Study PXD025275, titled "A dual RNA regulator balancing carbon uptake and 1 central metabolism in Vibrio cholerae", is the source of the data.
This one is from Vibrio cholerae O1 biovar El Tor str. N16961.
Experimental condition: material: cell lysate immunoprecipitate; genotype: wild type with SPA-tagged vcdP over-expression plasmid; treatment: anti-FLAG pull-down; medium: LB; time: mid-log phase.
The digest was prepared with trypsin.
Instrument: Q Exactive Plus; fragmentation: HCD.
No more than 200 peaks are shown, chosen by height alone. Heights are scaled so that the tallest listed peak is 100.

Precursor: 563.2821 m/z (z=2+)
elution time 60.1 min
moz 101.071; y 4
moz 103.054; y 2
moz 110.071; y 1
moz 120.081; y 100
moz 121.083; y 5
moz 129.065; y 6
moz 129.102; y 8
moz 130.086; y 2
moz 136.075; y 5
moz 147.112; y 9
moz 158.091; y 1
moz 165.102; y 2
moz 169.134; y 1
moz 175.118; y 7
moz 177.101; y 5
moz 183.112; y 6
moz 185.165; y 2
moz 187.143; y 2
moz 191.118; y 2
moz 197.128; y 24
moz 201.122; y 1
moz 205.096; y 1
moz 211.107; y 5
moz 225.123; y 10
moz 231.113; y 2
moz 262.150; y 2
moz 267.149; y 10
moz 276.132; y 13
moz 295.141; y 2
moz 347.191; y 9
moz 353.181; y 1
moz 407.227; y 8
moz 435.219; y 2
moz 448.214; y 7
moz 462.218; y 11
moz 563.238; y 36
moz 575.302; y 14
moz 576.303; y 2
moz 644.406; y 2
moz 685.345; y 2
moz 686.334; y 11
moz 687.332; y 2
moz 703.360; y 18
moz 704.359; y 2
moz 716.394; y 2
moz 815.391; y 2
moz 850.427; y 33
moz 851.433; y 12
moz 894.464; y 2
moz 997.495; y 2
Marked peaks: 147.11: y1 +K | 347.19: y3 +AE | 462.22: y4 +D | 575.30: y5 +L | 703.36: y6 +Q | 850.43: y7 +F | 997.50: y8 +F | 129.07: b2 +AG | 276.13: b3 +F | 129.10: y1-H2O | 130.09: y1-NH3 | 685.35: y6-H2O | 686.33: y6-NH3 | 101.07: a2 | 177.10: int GF-CO | 205.10: int GF | 267.15: int FF-CO | 295.14: int FF | 120.08: F immonium | 121.08: F immonium isotope | 576.30: y5 isotope | 687.33: y6-NH3 isotope | 704.36: y6 isotope | 851.43: y7 isotope
Candidate: AGFFQLDAEK
Confidence: 0.99
Lower-ranked matches: none
Theoretical neutral mass: 1124.5502 Da
Mass error: -0.5 ppm
Cleavages seen: 7 of 9
Neutral mass: 1124.550 Da